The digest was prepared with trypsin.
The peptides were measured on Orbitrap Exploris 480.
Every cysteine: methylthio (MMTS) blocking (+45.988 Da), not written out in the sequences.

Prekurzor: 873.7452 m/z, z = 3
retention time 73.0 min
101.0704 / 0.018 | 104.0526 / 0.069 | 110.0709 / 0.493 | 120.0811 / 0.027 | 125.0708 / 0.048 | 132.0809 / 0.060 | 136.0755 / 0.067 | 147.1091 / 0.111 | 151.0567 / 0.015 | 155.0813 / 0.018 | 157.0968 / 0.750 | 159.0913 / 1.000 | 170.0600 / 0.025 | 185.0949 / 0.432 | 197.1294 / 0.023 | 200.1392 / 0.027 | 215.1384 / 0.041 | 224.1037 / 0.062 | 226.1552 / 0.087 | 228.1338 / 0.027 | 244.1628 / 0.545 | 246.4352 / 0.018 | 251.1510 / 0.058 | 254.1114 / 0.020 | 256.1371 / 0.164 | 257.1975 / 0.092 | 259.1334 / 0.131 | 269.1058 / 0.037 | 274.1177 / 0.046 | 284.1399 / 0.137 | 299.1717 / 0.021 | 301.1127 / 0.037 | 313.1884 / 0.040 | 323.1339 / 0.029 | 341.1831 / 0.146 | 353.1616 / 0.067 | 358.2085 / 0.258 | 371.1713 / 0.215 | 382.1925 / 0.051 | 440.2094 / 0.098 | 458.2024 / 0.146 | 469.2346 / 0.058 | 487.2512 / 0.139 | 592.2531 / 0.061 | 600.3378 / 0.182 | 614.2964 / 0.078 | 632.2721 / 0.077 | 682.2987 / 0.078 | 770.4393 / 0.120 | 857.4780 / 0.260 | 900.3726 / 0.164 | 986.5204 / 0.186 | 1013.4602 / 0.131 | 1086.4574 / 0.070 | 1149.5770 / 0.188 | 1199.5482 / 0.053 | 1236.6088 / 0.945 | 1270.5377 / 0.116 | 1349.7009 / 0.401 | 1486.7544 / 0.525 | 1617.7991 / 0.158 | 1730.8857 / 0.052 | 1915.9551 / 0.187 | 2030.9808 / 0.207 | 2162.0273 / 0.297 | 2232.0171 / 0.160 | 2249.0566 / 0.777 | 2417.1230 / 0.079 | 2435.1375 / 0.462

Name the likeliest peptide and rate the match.
SPWSMDANLMHISYESGILENPK - 99%

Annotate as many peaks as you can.
immonium M	104.05
immonium H	110.07
immonium Y	136.08
a2	157.10
immonium W	159.09
b2	185.09
internal-NL-CO	200.14
y2-H2O	226.16
internal-NL	228.13
y2	244.16
internal-HI	251.15
internal-MH	269.11
internal-WS	274.12
internal-PW	284.14
internal-ANL	299.17
internal-DAN	301.11
y3-NH3	341.18
b3-H2O	353.16
y3	358.21
b3	371.17
internal-LMH	382.19
b4	458.20
y4-H2O	469.23
y4	487.25
y5	600.34
y7	770.44
y8	857.48
y9	986.52
y10	1149.58
y11	1236.61
b11	1270.54
y12	1349.70
y13	1486.75
y14	1617.80
y15	1730.89
y17	1915.96
y18	2030.98
y19	2162.03
y20-NH3	2232.02
y20	2249.06
y21-H2O	2417.12
y21	2435.14

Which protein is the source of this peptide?
Argininosuccinate synthase (ass1, A0AAD8FU30, Acipenser oxyrinchus), residues 178 to 200.

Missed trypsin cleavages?
The peptide contains none.

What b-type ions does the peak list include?
b2, b3, b4 and b11.